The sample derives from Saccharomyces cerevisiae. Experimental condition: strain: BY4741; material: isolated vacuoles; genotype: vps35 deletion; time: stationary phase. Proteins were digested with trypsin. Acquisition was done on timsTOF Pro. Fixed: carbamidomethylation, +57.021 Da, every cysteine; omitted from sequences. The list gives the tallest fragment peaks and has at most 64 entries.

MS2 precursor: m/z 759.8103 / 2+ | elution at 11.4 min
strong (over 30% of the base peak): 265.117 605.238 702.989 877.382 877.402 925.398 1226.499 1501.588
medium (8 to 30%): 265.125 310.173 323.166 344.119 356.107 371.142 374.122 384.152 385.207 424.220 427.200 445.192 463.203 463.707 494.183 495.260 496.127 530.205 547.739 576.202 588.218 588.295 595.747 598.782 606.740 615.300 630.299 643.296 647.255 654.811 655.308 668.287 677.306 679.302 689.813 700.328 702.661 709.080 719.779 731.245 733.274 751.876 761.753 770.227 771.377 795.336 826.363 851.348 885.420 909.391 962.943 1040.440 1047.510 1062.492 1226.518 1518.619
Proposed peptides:
* EYWDNNDSANYK: 0.99
Molecular formula: C66H87N17O25
Error: +0.1 ppm
Backbone bonds with an ion: 6 of 11
Protein: GSY2-interacting protein PIG2 (PIG2, P40187)
Residues: 495-506
Taxon: Saccharomyces cerevisiae
Observed mass: 1517.606 Da
Stretches of unproven order: E1-Y2, N5-S8, Y11-K12
What each peak is: 1226.50 is y10, 265.12 is a2, 605.24 is y10-NH3(2+), 925.40 is y8, 1040.44 is y9, 679.30 is y6-H2O, 310.17 is y2, 424.22 is y3, 576.20 is b4-H2O, 344.12 is internal DNN, 495.26 is y4, 463.20 is y8(2+)